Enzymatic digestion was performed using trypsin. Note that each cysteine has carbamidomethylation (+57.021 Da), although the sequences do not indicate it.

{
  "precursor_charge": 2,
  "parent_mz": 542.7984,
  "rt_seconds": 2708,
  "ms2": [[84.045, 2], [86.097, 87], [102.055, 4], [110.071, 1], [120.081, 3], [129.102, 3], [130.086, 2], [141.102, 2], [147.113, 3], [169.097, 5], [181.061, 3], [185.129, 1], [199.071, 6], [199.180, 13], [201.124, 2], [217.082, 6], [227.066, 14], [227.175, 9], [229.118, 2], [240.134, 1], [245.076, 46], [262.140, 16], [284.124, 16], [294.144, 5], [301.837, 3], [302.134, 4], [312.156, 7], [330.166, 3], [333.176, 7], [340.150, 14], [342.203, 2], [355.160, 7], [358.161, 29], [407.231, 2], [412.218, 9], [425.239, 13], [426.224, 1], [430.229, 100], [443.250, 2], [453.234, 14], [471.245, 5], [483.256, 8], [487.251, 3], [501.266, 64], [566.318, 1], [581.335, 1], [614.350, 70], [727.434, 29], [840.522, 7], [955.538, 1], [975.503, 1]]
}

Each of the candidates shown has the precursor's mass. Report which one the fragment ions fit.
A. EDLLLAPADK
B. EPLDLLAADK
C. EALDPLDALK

Result: A, EDLLLAPADK. b and y ions matched: 12 for A, 4 for B and 2 for C.

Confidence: 99%
Ion assignments:
84.05,immonium E-H2O
86.10,immonium L/I
102.06,a1
129.10,y1-H2O
130.09,y1-NH3
141.10,internal-AP-CO
147.11,y1
169.10,internal-AP
185.13,internal-LA
199.18,internal-LL-CO
201.12,internal-DL-CO
217.08,a2
227.07,b2-H2O
227.18,internal-LL
229.12,internal-DL
240.13,internal-APA
245.08,b2
262.14,y2
284.12,internal-PAD
330.17,a3
333.18,y3
340.15,b3-H2O
342.20,internal-DLL
355.16,internal-APAD
358.16,b3
412.22,y4-H2O
430.23,y4
443.25,a4
453.23,b4-H2O
471.25,b4
483.26,y5-H2O
501.27,y5
566.32,b5-H2O
614.35,y6
727.43,y7
840.52,y8
955.54,y9